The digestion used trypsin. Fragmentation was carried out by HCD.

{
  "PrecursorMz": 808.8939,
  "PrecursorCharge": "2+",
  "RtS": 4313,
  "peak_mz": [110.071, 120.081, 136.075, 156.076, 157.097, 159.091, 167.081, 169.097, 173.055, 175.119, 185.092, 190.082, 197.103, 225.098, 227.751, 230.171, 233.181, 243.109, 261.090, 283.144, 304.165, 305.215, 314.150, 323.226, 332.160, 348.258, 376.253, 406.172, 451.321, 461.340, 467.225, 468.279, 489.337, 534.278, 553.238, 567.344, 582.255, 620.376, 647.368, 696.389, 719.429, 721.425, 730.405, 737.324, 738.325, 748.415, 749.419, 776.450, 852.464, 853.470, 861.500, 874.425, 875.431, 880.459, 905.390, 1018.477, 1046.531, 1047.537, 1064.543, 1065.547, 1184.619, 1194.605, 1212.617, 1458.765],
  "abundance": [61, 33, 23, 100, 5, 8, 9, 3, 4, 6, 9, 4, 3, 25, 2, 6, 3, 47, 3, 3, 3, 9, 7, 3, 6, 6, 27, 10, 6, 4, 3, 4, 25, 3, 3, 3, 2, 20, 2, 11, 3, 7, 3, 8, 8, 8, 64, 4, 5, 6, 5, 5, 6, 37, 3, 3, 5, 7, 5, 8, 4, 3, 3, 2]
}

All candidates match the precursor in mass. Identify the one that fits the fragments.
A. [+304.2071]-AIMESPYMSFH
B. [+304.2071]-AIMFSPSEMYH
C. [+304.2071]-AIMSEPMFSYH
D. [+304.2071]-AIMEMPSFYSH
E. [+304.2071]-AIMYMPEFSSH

Answer: D
Counting the matched b and y ions gives 5 for A, 4 for B, 7 for C, 11 for D and 5 for E.

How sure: 99%
Annotation: {"y(1)+": 156.076, "y(2)+": 243.109, "y(3)+": 406.172, "y(4)+": 553.238, "y(6)+": 737.324, "b(1)+": 376.253, "b(2)+": 489.337, "b(3)+": 620.376, "b(4)+": 749.419, "b(5)+": 880.459, "b(7)+": 1064.543, "y(2)-H2O+": 225.098, "b(7)-H2O+": 1046.531, "a(1)+": 348.258, "a(2)+": 461.340, "a(4)+": 721.425, "a(5)+": 852.464, "internal-PS-CO": 157.097, "internal-PS-H2O": 167.081, "internal-PS": 185.092, "internal-ME": 261.090, "internal-PSF-H2O": 314.150, "internal-PSF": 332.160, "internal-PSFYS": 582.255, "imm H": 110.071, "imm F": 120.081, "imm Y": 136.075, "intact tag": 305.215}